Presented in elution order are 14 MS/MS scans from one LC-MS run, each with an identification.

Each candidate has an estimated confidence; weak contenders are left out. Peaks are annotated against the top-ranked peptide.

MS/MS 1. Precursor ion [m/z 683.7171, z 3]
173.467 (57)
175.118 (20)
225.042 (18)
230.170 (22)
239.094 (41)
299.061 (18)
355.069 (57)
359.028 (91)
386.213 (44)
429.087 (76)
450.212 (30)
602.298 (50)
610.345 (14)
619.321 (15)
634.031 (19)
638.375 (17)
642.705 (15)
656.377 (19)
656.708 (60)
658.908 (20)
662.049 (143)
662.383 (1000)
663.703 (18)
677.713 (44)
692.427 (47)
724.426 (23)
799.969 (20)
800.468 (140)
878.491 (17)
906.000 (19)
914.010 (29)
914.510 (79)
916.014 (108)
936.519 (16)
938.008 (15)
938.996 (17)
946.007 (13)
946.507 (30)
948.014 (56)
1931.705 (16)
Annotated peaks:
m/z 175.118: y1
m/z 230.170: cleaved tag
m/z 386.213: y3-CH4SO
m/z 450.212: y3
m/z 602.298: b3
m/z 658.908: b5++
m/z 662.383: p-CH4SO+++
m/z 677.713: p-H2O+++
m/z 692.427: y8-CH4SO++
m/z 724.426: y8++
m/z 800.468: b8++
m/z 938.008: b10++
Putative IDs: {"[TMT6plex]-EQDK[TMT6plex]K[TMT6plex]PADQM[Oxidation]R": "90%"}
Modified residues: a TMT 6/10/11-plex tag on the N-terminus, a TMT 6/10/11-plex tag on K4, a TMT 6/10/11-plex tag on K5 and oxidation on M10 | Chemical formula: C78[13C]12H152N21[15N]3O27S | Precursor mass error: +0.1 ppm

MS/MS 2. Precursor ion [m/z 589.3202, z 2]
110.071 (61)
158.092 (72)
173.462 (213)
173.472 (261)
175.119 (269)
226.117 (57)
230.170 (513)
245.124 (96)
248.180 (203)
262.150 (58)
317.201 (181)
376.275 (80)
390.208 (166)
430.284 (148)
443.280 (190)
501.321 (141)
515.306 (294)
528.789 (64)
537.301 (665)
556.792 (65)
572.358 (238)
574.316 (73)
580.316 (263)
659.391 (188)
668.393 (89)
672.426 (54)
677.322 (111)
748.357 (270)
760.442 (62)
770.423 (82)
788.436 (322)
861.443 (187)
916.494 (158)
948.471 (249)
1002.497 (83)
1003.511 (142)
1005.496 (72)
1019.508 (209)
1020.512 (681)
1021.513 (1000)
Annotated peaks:
m/z 158.092: y1-NH3
m/z 175.119: y1
m/z 230.170: cleaved tag
m/z 245.124: y2-NH3
m/z 262.150: y2
m/z 317.201: b1
m/z 390.208: y3
m/z 430.284: b2
m/z 501.321: b3
m/z 572.358: b4
m/z 580.316: p-H2O++
m/z 659.391: b5
m/z 677.322: y6
m/z 748.357: y7
m/z 760.442: a6
m/z 770.423: b6-H2O
m/z 788.436: b6
m/z 861.443: y8
m/z 916.494: b7
Putative IDs: {"[TMT6plex]-SIAASEQSR": "99%"}
Modified residues: a TMT 6/10/11-plex tag on the N-terminus | Chemical formula: C45[13C]4H85N14[15N]O18 | Precursor mass error: -3.7 ppm

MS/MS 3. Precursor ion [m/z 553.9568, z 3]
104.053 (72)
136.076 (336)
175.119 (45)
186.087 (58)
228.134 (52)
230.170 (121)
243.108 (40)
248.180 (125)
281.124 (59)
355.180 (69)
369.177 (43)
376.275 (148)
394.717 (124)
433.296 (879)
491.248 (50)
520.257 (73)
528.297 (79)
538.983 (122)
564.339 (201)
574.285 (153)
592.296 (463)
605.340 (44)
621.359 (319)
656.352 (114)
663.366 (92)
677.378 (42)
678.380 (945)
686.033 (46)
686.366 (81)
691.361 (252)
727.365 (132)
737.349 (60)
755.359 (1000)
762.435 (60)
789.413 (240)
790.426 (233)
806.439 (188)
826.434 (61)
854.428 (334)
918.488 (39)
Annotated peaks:
m/z 104.053: imm(M)
m/z 136.076: imm(Y)
m/z 186.087: int. QG
m/z 228.134: int. VQ
m/z 230.170: cleaved tag
m/z 243.108: int. QGG
m/z 376.275: y1
m/z 433.296: y2
m/z 491.248: b3
m/z 528.297: b4-CH4SO
m/z 564.339: y3
m/z 574.285: b4-H2O
m/z 592.296: b4
m/z 621.359: y4
m/z 678.380: y5
m/z 691.361: b5-CH4SO
m/z 727.365: a5
m/z 737.349: b5-H2O
m/z 755.359: b5
m/z 789.413: y6-NH3
m/z 790.426: b6-CH4SO
m/z 806.439: y6
m/z 826.434: a6
m/z 854.428: b6
m/z 918.488: b7-CH4SO
Putative IDs: {"[TMT6plex]-M[Oxidation]GGTYVQGGMGK[TMT6plex]": "99%"}
Modified residues: a TMT 6/10/11-plex tag on the N-terminus, oxidation on M1 and a TMT 6/10/11-plex tag on K12 | Chemical formula: C65[13C]8H120N16[15N]2O21S2 | Precursor mass error: -2.4 ppm

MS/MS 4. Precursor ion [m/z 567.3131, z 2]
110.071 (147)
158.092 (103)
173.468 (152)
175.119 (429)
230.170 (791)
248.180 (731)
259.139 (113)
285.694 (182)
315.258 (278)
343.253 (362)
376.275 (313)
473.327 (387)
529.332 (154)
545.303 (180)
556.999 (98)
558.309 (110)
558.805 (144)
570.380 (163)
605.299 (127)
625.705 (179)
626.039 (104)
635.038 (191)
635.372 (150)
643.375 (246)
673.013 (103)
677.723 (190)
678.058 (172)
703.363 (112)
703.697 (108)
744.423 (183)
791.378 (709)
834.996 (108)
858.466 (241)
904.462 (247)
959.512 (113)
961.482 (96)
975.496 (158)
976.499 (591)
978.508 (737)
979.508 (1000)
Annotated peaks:
m/z 158.092: y1-NH3
m/z 175.119: y1
m/z 230.170: cleaved tag
m/z 259.139: y2-NH3
m/z 315.258: a1
m/z 343.253: b1
m/z 529.332: b2
m/z 558.309: p-H2O++
m/z 558.805: p-NH3++
m/z 605.299: y5
m/z 643.375: b3
m/z 744.423: b4
m/z 791.378: y6
m/z 858.466: b5
m/z 959.512: b6
Putative IDs: {"[TMT6plex]-IWNTNTR": "99%"}
Modified residues: a TMT 6/10/11-plex tag on the N-terminus | Chemical formula: C47[13C]4H81N14[15N]O14 | Precursor mass error: -6.7 ppm

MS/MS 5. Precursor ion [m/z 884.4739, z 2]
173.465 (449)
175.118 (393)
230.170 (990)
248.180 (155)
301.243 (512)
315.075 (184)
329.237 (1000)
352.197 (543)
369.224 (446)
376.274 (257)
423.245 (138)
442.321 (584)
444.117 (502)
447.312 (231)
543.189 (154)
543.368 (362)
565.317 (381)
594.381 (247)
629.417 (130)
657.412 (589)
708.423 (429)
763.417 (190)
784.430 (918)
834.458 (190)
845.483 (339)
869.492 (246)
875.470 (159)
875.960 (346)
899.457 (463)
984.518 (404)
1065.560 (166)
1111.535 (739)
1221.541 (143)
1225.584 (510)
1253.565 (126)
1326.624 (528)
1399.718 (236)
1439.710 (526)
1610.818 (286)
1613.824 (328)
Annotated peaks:
m/z 175.118: y1
m/z 230.170: cleaved tag
m/z 301.243: a1
m/z 329.237: b1
m/z 352.197: y3-NH3
m/z 369.224: y3
m/z 442.321: b2
m/z 543.368: b3
m/z 629.417: a4
m/z 657.412: b4
m/z 784.430: y7
m/z 869.492: b6
m/z 875.470: p-H2O++
m/z 875.960: p-NH3++
m/z 899.457: y8
m/z 984.518: b7
m/z 1111.535: y10
m/z 1225.584: y11
m/z 1326.624: y12
m/z 1399.718: b11
m/z 1439.710: y13
Putative IDs: {"[TMT6plex]-VITNPDDTSLNPPR": "99%"}
Modified residues: a TMT 6/10/11-plex tag on the N-terminus | Chemical formula: C73[13C]4H127N20[15N]O26 | Precursor mass error: -1.9 ppm

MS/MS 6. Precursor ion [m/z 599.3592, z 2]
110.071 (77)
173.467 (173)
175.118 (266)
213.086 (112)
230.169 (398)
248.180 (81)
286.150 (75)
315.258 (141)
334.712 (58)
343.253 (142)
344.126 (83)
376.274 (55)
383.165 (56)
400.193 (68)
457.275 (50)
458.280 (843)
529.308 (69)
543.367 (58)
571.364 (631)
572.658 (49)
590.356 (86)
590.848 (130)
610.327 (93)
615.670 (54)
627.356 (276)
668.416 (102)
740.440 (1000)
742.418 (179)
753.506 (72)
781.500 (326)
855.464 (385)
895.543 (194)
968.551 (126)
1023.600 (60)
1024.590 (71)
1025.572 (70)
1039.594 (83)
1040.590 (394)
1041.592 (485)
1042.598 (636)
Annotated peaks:
m/z 175.118: y1
m/z 230.169: cleaved tag
m/z 286.150: y2-NH3
m/z 315.258: a1
m/z 343.253: b1
m/z 400.193: y3-NH3
m/z 458.280: b2
m/z 543.367: a3
m/z 571.364: b3
m/z 590.356: p-H2O++
m/z 590.848: p-NH3++
m/z 610.327: y5-NH3
m/z 627.356: y5
m/z 668.416: b4
m/z 740.440: y6
m/z 753.506: a5
m/z 781.500: b5
m/z 855.464: y7
m/z 895.543: b6
m/z 1023.600: b7
Putative IDs: {"[TMT6plex]-IDLPLNQR": "99%"}
Modified residues: a TMT 6/10/11-plex tag on the N-terminus | Chemical formula: C50[13C]4H93N14[15N]O15 | Precursor mass error: -3.5 ppm

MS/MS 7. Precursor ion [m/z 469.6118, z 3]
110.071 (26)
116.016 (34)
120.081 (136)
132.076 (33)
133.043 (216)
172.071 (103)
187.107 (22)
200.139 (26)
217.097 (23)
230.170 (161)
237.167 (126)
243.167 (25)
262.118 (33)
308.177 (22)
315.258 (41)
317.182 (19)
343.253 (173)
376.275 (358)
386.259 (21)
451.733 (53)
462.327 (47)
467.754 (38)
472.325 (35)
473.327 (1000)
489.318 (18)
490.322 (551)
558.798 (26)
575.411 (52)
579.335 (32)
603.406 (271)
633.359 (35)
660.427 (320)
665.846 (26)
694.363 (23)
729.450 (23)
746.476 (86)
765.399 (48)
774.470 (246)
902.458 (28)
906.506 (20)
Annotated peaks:
m/z 120.081: imm(F)
m/z 133.043: imm(C(cam))
m/z 172.071: int. GN
m/z 230.170: cleaved tag
m/z 237.167: y2++
m/z 315.258: a1
m/z 317.182: y3++
m/z 343.253: b1
m/z 376.275: y1
m/z 462.327: a2
m/z 473.327: y2
m/z 490.322: b2
m/z 575.411: a3
m/z 603.406: b3
m/z 633.359: y3
m/z 660.427: b4
m/z 746.476: a5
m/z 774.470: b5
Putative IDs: {"[TMT6plex]-LFIGNC[Carbamidomethyl]PK[TMT6plex]": "99%"}
Modified residues: a TMT 6/10/11-plex tag on the N-terminus, carbamidomethylation on C6 and a TMT 6/10/11-plex tag on K8 | Chemical formula: C59[13C]8H109N13[15N]2O15S | Precursor mass error: -1.5 ppm

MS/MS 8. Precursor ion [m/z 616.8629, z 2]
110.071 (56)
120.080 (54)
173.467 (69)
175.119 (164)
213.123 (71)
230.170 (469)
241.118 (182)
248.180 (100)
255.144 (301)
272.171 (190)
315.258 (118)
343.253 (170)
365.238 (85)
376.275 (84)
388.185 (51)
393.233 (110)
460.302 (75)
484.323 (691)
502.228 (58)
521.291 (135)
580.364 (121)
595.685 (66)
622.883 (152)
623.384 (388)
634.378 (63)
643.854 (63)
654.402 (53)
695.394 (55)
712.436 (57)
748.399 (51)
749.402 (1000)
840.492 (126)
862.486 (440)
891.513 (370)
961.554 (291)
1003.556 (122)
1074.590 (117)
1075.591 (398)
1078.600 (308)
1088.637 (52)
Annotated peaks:
m/z 175.119: y1
m/z 230.170: cleaved tag
m/z 255.144: y2-NH3
m/z 272.171: y2
m/z 365.238: a1
m/z 393.233: b1
m/z 484.323: y4
m/z 521.291: b2
m/z 634.378: b3
m/z 712.436: y6
m/z 749.402: b4
m/z 840.492: y7
m/z 862.486: b5
m/z 961.554: b6
Putative IDs: {"[TMT6plex]-YQLDLVPR": "99%"}
Modified residues: a TMT 6/10/11-plex tag on the N-terminus | Chemical formula: C54[13C]4H94N13[15N]O15 | Precursor mass error: -1.2 ppm

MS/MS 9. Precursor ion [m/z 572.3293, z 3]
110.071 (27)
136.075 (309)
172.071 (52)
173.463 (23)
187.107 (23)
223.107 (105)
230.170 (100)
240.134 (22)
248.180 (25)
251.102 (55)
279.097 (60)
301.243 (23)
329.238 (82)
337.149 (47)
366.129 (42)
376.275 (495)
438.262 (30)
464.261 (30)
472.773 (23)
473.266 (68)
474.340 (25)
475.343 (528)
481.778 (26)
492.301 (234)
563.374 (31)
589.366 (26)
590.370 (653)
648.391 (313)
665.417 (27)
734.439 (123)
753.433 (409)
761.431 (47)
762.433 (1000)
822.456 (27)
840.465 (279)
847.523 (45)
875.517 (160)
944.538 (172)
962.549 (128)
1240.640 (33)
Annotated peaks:
m/z 136.075: imm(Y)
m/z 172.071: int. GN
m/z 223.107: int. SY-CO
m/z 230.170: cleaved tag
m/z 251.102: int. SY
m/z 279.097: int. YD
m/z 301.243: a1
m/z 329.238: b1
m/z 366.129: int. SYD
m/z 376.275: y1
m/z 475.343: y2
m/z 492.301: b2
m/z 563.374: a3
m/z 590.370: y3
m/z 648.391: b4
m/z 734.439: a5
m/z 753.433: y4
m/z 762.433: b5
m/z 822.456: y5-H2O
m/z 840.465: y5
m/z 847.523: a6
m/z 875.517: b6
m/z 944.538: b7-H2O
m/z 962.549: b7
m/z 1240.640: b9
Putative IDs: {"[TMT6plex]-VYVGNLSYDVK[TMT6plex]": "99%"}
Modified residues: a TMT 6/10/11-plex tag on the N-terminus and a TMT 6/10/11-plex tag on K11 | Chemical formula: C74[13C]8H129N15[15N]2O22 | Precursor mass error: -2.7 ppm

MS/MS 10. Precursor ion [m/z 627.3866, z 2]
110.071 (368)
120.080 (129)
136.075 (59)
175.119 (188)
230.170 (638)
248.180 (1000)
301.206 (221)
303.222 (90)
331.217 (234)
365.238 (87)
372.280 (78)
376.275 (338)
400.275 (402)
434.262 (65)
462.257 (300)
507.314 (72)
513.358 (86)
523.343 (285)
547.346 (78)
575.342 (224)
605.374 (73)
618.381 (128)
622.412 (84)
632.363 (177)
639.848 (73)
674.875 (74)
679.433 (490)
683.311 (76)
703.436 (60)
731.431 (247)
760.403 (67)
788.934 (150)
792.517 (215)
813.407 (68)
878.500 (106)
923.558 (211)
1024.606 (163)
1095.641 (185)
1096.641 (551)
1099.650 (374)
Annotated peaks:
m/z 120.080: imm(F)
m/z 230.170: cleaved tag
m/z 303.222: a1
m/z 331.217: b1
m/z 376.275: y1
m/z 434.262: a2
m/z 462.257: b2
m/z 523.343: y2
m/z 547.346: a3
m/z 575.342: b3
m/z 618.381: p-H2O++
m/z 622.412: y3
m/z 632.363: b4
m/z 679.433: y4
m/z 703.436: a5
m/z 731.431: b5
m/z 792.517: y5
m/z 878.500: b6
m/z 923.558: y6
Putative IDs: {"[TMT6plex]-TMIGVFK[TMT6plex]": "99%"}
Modified residues: a TMT 6/10/11-plex tag on the N-terminus and a TMT 6/10/11-plex tag on K7 | Chemical formula: C53[13C]8H102N10[15N]2O13S | Precursor mass error: -2.6 ppm

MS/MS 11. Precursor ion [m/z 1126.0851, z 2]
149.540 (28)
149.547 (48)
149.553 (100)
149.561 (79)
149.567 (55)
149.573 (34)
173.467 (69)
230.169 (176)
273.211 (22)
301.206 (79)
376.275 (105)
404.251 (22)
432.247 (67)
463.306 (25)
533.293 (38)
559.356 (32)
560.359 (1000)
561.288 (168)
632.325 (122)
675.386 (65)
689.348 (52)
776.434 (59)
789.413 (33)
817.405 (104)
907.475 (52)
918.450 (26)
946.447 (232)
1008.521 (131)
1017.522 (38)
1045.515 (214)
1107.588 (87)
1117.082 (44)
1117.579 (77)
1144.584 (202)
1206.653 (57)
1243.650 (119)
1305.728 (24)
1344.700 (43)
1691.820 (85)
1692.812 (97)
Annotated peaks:
m/z 230.169: cleaved tag
m/z 273.211: a1
m/z 301.206: b1
m/z 376.275: y1
m/z 404.251: a2
m/z 432.247: b2
m/z 463.306: y2
m/z 533.293: a3
m/z 560.359: y3
m/z 561.288: b3
m/z 632.325: b4
m/z 675.386: y4
m/z 689.348: b5
m/z 776.434: y5
m/z 789.413: a6
m/z 817.405: b6
m/z 907.475: y6
m/z 918.450: a7
m/z 946.447: b7
m/z 1008.521: y7
m/z 1017.522: a8
m/z 1045.515: b8
m/z 1107.588: y8
m/z 1117.082: p-H2O++
m/z 1117.579: p-NH3++
m/z 1144.584: b9
m/z 1206.653: y9
m/z 1243.650: b10
m/z 1305.728: y10
m/z 1344.700: b11
m/z 1691.820: b14
m/z 1692.812: b14 13C
Putative IDs: {"[TMT6plex]-AMEAGQEVVVTMTDPSK[TMT6plex]": "99%"}
Modified residues: a TMT 6/10/11-plex tag on the N-terminus and a TMT 6/10/11-plex tag on K17 | Chemical formula: C90[13C]8H165N21[15N]2O32S2 | Precursor mass error: -3.8 ppm

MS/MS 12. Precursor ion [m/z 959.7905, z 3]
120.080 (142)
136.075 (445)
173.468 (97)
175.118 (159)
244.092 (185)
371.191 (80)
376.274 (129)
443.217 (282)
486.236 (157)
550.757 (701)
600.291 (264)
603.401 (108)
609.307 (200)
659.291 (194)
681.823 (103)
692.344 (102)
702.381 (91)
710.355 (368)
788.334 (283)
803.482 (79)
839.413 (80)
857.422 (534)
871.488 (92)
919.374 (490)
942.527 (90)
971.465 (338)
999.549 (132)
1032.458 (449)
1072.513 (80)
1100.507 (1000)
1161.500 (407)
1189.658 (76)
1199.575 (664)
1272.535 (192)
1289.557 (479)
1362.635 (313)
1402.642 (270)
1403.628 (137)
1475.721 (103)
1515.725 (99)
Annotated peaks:
m/z 120.080: imm(F)
m/z 136.075: imm(Y)
m/z 175.118: y1
m/z 244.092: int. NE
m/z 371.191: int. IQE
m/z 443.217: y3
m/z 609.307: b3
m/z 659.291: y5
m/z 692.344: b4-H2O
m/z 710.355: b4
m/z 788.334: y6
m/z 839.413: b5-H2O
m/z 857.422: b5
m/z 919.374: y7
m/z 971.465: b6
m/z 1032.458: y8
m/z 1072.513: a7
m/z 1100.507: b7
m/z 1161.500: y9
m/z 1199.575: b8
m/z 1272.535: y10-NH3
m/z 1289.557: y10
m/z 1362.635: b9
m/z 1402.642: y11
m/z 1475.721: b10
m/z 1515.725: y12
Putative IDs: {"[TMT6plex]-SYETFNEVYLIQELMETDMHR": "99%"}
Modified residues: a TMT 6/10/11-plex tag on the N-terminus | Chemical formula: C124[13C]4H194N29[15N]O41S2 | Precursor mass error: -2.3 ppm

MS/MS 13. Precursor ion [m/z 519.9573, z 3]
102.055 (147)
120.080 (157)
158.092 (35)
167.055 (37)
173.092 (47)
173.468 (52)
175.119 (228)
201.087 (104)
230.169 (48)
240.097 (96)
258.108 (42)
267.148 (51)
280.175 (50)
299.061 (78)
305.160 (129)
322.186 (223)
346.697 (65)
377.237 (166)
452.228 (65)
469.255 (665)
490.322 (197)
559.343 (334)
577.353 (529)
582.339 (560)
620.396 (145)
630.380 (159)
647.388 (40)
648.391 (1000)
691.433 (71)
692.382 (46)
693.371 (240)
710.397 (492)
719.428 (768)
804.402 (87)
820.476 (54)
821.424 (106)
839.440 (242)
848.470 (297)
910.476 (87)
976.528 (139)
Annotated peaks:
m/z 102.055: imm(E)
m/z 120.080: imm(F)
m/z 158.092: y1-NH3
m/z 173.092: int. AE-CO
m/z 175.119: y1
m/z 201.087: int. AE
m/z 230.169: cleaved tag
m/z 240.097: int. EQ-H2O
m/z 258.108: int. EQ
m/z 305.160: y2-NH3
m/z 322.186: y2
m/z 377.237: b1
m/z 452.228: y3-NH3
m/z 469.255: y3
m/z 490.322: b2
m/z 559.343: b3-H2O
m/z 577.353: b3
m/z 582.339: y4
m/z 620.396: a4
m/z 630.380: b4-H2O
m/z 648.391: b4
m/z 691.433: a5
m/z 693.371: y5-NH3
m/z 710.397: y5
m/z 719.428: b5
m/z 820.476: a6
m/z 821.424: y6-H2O
m/z 839.440: y6
m/z 848.470: b6
m/z 910.476: y7
m/z 976.528: b7
Putative IDs: {"[TMT6plex]-FLSAAEQLFFR": "99%"}
Modified residues: a TMT 6/10/11-plex tag on the N-terminus | Chemical formula: C72[13C]4H113N16[15N]O18 | Precursor mass error: -3.4 ppm

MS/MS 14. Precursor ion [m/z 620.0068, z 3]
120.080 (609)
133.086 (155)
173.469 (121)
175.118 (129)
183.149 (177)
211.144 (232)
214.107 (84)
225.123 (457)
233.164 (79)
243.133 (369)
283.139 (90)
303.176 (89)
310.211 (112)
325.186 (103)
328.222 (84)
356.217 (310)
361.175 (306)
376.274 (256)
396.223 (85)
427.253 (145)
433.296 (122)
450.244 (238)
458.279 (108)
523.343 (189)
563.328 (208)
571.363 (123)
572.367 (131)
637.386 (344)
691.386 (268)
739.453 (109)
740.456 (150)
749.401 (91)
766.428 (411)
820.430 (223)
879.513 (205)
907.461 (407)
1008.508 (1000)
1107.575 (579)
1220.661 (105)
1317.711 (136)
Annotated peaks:
m/z 120.080: imm(F)
m/z 175.118: y1
m/z 183.149: int. PL-CO
m/z 211.144: int. PL
m/z 225.123: b2-H2O
m/z 243.133: b2
m/z 283.139: int. ANP
m/z 303.176: y2
m/z 310.211: int. PLV
m/z 325.186: int. NPL
m/z 328.222: a3
m/z 356.217: b3
m/z 396.223: int. LANP
m/z 427.253: b4
m/z 450.244: y3
m/z 563.328: y4
m/z 691.386: y5
m/z 820.430: y6
m/z 907.461: y7
m/z 1008.508: y8
m/z 1107.575: y9
m/z 1220.661: y10
m/z 1317.711: y11
Putative IDs: {"[Acetyl]-SLLANPLVTSEQLFQR": "99%"}
Modified residues: acetylation on the N-terminus | Chemical formula: C83H136N22O26 | Precursor mass error: -0.6 ppm

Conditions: The analysed material came from Thermochaetoides thermophila. Sample conditions: strain: CGMCC 3.17990; material: mycelium; medium: CCM medium; time: 3 days growth; temperature: 30, 50 and 55 °C mixed in one TMT set; fraction: 13. The proteins were cleaved with trypsin. MS2 spectra: HCD, acquired on Q Exactive Plus.